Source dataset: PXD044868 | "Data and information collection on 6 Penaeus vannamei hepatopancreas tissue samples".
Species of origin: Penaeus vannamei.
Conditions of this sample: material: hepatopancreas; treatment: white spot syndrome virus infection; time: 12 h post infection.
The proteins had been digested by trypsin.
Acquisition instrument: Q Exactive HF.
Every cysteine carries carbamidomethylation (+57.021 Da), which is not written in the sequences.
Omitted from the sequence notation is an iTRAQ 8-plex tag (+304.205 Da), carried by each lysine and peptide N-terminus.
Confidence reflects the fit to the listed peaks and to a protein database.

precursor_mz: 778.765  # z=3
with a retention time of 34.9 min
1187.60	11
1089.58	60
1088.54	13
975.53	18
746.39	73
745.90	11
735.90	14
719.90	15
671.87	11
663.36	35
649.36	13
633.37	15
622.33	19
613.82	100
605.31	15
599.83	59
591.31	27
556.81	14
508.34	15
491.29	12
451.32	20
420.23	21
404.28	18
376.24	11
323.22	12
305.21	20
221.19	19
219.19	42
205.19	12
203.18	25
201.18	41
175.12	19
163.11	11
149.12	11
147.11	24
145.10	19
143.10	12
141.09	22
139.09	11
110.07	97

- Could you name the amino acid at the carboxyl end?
  K, that is, lysine.

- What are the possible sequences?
  DKEMMVQAGDLGK
Match confidence: high, 99%
Other contenders: -

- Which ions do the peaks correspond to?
  420.23 b1 | 451.32 y1 | 491.29 b3++ | 508.34 y2 | 556.81 b4++ | 613.82 b5-NH3++ | 622.33 b5++ | 663.36 b6-NH3++ | 671.87 b6++ | 735.90 b7++ | 975.53 y7-NH3

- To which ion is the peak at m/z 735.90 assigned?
  Assignment for m/z 735.90: b7++, i.e. the first 7 residues (DKEMMVQ), charge 2+.